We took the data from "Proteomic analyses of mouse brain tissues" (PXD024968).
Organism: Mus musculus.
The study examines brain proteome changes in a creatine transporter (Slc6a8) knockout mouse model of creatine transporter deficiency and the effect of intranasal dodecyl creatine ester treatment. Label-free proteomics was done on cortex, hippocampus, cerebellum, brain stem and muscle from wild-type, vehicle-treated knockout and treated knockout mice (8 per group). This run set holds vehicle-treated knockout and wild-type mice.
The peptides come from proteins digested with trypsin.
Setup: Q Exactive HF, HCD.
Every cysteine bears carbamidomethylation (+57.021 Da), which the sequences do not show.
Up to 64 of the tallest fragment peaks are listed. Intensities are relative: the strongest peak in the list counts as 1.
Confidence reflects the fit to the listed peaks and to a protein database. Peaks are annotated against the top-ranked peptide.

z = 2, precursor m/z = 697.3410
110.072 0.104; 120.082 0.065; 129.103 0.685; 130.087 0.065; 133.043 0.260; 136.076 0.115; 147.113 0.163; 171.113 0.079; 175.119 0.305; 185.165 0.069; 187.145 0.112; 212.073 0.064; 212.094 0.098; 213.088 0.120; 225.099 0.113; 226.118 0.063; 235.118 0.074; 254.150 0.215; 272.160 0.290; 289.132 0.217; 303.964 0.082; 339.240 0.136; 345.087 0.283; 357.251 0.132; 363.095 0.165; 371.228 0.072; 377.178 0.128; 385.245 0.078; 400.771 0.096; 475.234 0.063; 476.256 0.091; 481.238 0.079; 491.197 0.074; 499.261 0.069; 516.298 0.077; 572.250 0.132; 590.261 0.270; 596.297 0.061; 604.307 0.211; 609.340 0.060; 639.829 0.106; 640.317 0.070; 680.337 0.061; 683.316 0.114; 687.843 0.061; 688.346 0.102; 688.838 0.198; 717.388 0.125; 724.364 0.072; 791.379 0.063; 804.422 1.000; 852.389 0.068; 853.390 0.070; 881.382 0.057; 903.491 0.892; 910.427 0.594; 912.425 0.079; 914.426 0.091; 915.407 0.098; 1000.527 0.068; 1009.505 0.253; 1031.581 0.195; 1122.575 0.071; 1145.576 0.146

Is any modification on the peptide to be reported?
No modifications to list.

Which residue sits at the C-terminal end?
R, that is, arginine.

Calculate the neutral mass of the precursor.
1392.667 Da; that is (m/z − 1.00728) times 2.

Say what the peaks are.
133.043 [imm(C(cam))], 175.119 [y1], 289.132 [internal CK], 345.087 [b3-H2O], 363.095 [b3], 377.178 [y3], 475.234 [internal SCKV], 491.197 [b4], 516.298 [y9^2], 572.250 [b5-H2O], 590.261 [b5], 604.307 [y5], 639.829 [y11^2], 717.388 [y6], 804.422 [y7], 903.491 [y8], 1031.581 [y9]

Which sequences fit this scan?
DSCKVSIQVSDR - secure